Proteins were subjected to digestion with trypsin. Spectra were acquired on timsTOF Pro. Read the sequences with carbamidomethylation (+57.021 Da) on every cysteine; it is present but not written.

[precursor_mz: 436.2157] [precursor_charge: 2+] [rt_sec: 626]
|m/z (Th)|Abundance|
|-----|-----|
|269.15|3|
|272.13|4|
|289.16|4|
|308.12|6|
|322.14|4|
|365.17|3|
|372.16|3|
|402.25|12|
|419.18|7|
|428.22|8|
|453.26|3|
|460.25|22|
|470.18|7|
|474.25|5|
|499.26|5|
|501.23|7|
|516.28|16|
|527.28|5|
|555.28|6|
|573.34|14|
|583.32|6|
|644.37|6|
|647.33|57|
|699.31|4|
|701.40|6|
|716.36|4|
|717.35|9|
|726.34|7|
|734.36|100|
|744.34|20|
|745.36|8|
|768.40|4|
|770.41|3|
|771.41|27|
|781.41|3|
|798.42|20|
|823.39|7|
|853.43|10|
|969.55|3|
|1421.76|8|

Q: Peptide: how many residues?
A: Residue count: 8.

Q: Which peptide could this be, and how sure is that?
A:
1) HSMNIGGR (confidence 0.99)

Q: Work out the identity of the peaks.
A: y(3) at 289.16; y(4) at 402.25; b(4) at 470.18; y(5)-NH3 at 499.26; y(5) at 516.28; y(6) at 647.33; y(7)-H2O at 716.36; y(7) at 734.36